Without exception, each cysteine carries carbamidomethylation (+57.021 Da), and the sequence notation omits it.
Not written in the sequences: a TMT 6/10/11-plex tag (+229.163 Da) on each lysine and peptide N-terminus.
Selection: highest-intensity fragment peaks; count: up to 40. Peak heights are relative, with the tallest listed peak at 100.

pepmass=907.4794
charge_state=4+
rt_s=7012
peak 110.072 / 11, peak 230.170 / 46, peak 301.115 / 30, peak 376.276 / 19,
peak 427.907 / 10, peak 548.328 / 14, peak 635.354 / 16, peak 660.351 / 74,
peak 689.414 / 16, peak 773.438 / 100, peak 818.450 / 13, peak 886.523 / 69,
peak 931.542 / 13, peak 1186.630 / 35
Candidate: AASSNLIQGDIIVAIDGVSTDGMTHLEAQNK (confidence 0.90)
Modifications: only the fixed ones
Calculated mass: 3625.9027 Da
Bond coverage: 8 of 30
Measured neutral mass: 3625.888 Da
Order not shown by the fragments: A1-N5, Q8-D10, I11-H25, A28-N30
Assignments: y1 at 376.28, y4 at 689.41, y5 at 818.45, y6 at 931.54, b5 at 660.35, b6 at 773.44, b7 at 886.52, b10 at 1186.63, int. QGD at 301.12, imm(H) at 110.07, tag ion at 230.17

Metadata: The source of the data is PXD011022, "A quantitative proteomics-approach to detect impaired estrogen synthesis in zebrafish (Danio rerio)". Taxon: Danio rerio. Conditions of this sample: material: liver; time: 21 days exposure. Enzyme used for proteolysis: trypsin. The measurements were made on Q Exactive.